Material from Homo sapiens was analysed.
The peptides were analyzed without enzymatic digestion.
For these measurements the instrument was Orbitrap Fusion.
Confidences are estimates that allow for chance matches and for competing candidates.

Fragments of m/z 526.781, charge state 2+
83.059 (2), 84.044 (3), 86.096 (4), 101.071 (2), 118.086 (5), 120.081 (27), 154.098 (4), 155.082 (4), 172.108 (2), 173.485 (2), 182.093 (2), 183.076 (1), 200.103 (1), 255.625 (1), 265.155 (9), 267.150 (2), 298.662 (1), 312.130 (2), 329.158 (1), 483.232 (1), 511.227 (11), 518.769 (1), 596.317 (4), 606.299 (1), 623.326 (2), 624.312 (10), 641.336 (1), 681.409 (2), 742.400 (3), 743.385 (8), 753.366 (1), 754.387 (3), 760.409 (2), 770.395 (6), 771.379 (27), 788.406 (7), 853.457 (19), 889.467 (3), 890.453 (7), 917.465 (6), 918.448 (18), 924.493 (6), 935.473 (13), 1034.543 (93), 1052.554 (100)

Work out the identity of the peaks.
1052.554 is p+, 120.081 is Imm-F, 771.379 is b7-NH3+, 853.457 is y7+, 918.448 is b8-NH3+, 935.473 is b8+, 511.227 is b5-NH3+, 624.312 is b6-NH3+, 265.155 is y2+, 788.406 is b7+, 917.465 is b8-H2O+, 924.493 is y8+, 770.395 is b7-H2O+, 118.086 is y1+, 86.096 is Imm-L/I, 84.044 is Imm-Q-NH3, 681.409 is y5+, 172.108 is a2+, 760.409 is a7+, 182.093 is b2-H2O+, 101.071 is a1+, 623.326 is b6-H2O+, 183.076 is b2-NH3+, 255.625 is b5-H2O++, 200.103 is b2+, 641.336 is b6+, 329.158 is internal GDR

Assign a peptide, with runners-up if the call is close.
QAGDRIFFV
Confidence: firm

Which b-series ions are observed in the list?
b2, b6, b7 and b8.

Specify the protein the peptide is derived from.
Mitofusin-2 (MFN2, O95140), residues 296 to 304.

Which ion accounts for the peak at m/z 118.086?
The peak at m/z 118.086 is the ion y1+, which here means the last residue (V), charge 1+.

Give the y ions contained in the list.
y1, y2, y5, y7 and y8.